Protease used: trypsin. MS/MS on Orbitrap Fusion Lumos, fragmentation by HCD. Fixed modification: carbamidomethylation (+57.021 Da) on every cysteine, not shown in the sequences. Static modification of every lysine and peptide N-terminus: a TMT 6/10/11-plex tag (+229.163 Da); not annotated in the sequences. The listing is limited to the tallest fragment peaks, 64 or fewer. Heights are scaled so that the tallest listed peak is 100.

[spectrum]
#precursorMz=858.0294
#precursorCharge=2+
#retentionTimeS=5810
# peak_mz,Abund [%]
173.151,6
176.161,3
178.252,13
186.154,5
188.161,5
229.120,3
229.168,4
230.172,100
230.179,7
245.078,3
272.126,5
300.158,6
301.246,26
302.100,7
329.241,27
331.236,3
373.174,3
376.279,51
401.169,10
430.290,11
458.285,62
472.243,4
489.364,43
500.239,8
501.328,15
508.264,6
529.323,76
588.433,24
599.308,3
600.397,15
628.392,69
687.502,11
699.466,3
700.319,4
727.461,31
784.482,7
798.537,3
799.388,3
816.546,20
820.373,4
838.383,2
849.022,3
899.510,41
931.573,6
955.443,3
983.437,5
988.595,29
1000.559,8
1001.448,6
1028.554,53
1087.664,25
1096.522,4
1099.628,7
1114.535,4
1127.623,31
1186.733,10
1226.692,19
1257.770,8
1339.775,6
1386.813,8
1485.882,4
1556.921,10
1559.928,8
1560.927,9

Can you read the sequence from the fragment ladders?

The 2+ precursor ion, m/z 858.0294, has neutral mass 1714.044 Da.

Starting from water plus a proton (19.018), the y series reads from the C-terminus:
y1 376.279: +357.261 = K(+229.16)
y2 489.364: +113.085 = L/I
y3 588.433: +99.069 = V
y4 687.502: +99.069 = V
y5 816.546: +129.044 = E
y6 931.573: +115.027 = D
y7 988.595: +57.022 = G
y8 1087.664: +99.069 = V
y9 1186.733: +99.069 = V
y10 1257.770: +71.037 = A
y11 1386.813: +129.043 = E
Last y ion to MH+: 328.24 = V with the terminal +229.16

Series: b; read from: N-terminus; start: a proton (1.007):
b1 329.241: +328.234 = V with the terminal +229.16
b2 458.285: +129.044 = E
b3 529.323: +71.038 = A
b4 628.392: +99.069 = V
b5 727.461: +99.069 = V
b6 784.482: +57.021 = G
b7 899.510: +115.028 = D
b8 1028.554: +129.044 = E
b9 1127.623: +99.069 = V
b10 1226.692: +99.069 = V
b11 1339.775: +113.083 = L/I
The last b ion falls 357.27 short of MH+ minus water, which corresponds to K(+229.16)

Peptide: VEAVVGDEVVLK | calculated mass: 1714.028 Da. The steps do not tell L from I, so the letters chosen there are not shown by the ladders.

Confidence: 0.99
Matched peaks:
int(EV)	229.12
intact tag	230.17
int(DE)	245.08
int(VGD)	272.13
int(EAV)	300.16
a1	301.25
int(GDE)	302.10
b1	329.24
y1	376.28
int(VGDE)	401.17
a2	430.29
b2	458.29
y2	489.36
a3	501.33
b3	529.32
y3	588.43
a4	600.40
b4	628.39
y4	687.50
a5	699.47
b5	727.46
b6	784.48
y5-H2O	798.54
y5	816.55
prec-H2O(2+)	849.02
b7	899.51
y6	931.57
y7	988.60
a8	1000.56
b8	1028.55
y8	1087.66
a9	1099.63
b9	1127.62
y9	1186.73
b10	1226.69
y10	1257.77
b11	1339.78
y11	1386.81